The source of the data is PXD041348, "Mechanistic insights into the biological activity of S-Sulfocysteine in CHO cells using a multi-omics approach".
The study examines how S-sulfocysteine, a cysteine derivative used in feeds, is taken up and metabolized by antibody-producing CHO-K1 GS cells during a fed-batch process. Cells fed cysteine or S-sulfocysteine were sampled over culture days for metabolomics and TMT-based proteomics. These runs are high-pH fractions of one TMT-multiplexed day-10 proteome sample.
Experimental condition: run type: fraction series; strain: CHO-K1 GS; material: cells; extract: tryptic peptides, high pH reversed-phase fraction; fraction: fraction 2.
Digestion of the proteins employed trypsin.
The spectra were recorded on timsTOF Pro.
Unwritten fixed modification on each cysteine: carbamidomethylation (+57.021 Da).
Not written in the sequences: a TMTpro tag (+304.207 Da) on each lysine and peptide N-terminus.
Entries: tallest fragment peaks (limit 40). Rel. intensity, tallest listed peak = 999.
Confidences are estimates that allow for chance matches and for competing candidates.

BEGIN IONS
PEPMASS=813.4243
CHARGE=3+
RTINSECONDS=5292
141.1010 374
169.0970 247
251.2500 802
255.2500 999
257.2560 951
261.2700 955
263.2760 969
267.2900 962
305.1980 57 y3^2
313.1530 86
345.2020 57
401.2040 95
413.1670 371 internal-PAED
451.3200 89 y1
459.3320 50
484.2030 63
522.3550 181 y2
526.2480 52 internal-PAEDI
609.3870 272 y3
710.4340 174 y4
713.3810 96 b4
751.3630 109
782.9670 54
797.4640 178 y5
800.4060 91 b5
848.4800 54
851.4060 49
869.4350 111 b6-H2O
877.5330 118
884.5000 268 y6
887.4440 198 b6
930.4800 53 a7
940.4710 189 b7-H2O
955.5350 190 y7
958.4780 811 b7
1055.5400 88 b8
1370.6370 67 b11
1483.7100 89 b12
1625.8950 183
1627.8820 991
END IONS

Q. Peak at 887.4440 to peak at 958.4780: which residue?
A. The match is alanine (A): gap 71.0340, residue mass 71.0371.

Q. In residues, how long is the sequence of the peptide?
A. The peptide has 19 residues.

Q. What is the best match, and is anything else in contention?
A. YSSASSAPAEDIASSTSAK (confident, 99%)

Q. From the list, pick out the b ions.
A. b4, b5, b6, b7, b8, b11 and b12.

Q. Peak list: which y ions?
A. y1, y2, y3, y4, y5, y6 and y7.

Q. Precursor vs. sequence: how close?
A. A theoretical m/z of 813.4229 puts the error at +1.7 ppm.

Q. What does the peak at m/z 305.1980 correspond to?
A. That's y3^2 at m/z 305.1980, in other words the last 3 residues (SAK), charge 2+.